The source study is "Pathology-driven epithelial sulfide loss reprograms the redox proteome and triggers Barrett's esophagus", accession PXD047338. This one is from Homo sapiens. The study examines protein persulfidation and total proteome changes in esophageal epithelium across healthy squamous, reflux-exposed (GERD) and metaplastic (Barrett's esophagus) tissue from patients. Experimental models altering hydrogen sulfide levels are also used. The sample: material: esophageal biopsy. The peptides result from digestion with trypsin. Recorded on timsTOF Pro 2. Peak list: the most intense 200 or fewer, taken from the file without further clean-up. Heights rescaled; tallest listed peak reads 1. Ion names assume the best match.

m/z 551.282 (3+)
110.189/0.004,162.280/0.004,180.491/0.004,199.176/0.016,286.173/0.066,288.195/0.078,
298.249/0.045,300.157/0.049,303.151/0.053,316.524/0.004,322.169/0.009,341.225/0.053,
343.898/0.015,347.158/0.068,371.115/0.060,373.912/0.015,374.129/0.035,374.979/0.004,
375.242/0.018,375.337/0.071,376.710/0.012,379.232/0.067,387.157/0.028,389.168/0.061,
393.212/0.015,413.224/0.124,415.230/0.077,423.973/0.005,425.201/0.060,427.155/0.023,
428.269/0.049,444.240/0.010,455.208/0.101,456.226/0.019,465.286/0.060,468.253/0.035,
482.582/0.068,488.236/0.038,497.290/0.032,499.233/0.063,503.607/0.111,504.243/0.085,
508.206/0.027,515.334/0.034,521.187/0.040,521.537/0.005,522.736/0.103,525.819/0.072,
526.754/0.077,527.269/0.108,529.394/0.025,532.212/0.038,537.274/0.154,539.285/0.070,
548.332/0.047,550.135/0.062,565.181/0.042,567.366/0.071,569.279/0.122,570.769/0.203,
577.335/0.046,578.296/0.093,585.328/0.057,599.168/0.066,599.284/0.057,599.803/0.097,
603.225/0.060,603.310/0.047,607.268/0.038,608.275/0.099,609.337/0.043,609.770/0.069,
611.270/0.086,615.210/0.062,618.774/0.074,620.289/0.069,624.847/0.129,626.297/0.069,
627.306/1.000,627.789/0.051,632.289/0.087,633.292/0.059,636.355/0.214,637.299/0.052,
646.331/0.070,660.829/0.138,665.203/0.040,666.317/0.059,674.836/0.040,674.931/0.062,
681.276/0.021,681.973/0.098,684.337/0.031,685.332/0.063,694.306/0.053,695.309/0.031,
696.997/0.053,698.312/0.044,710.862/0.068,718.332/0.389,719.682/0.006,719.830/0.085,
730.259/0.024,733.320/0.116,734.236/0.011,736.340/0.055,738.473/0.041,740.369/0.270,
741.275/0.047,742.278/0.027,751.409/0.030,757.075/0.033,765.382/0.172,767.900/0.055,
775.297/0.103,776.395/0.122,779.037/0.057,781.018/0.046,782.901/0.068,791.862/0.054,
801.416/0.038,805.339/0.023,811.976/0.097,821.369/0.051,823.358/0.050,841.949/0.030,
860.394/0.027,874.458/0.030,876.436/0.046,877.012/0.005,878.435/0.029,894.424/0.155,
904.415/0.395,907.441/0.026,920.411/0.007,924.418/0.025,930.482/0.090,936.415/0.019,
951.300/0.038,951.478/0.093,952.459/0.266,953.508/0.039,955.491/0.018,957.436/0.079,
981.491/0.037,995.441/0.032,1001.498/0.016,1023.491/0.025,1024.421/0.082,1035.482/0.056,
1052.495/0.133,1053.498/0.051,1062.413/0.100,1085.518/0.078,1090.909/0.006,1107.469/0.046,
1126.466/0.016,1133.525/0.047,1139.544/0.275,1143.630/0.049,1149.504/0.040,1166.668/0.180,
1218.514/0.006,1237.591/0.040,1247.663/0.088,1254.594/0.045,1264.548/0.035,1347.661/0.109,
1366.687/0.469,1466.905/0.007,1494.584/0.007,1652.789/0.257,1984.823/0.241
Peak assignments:
  537.274 y4
  636.355 y5 +V
  765.382 y6 +E
  894.424 y7 +E
  1052.495 y9 +TG
  526.754 y9 2+
  1139.544 y10 +S
  740.369 y13 2+ +LIN
  286.173 b3 +TAL
  876.436 y7-H2O
  1035.482 y9-NH3
  618.774 y11-NH3 2+
  674.836 y12-H2O 2+
  684.337 b7-NH3
  1053.498 y9 13C
Ranked matches:
1. TALINSTGEEVAM[+31.9898]RK (0.85)
2. other (0.15)
Modifications: dioxidation on M13 | Elemental formula: C67H118N20O26S | Calculated mass: 1650.8247 Da | Share of listed intensity explained: 14% | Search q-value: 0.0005 | From protein: Prelamin-A/C (LMNA, P02545) | Protein positions: 528-542 | Taxon: Homo sapiens | Order not fixed by the main ion series: T1-A2, I4-N5, T7-G8, A12-K15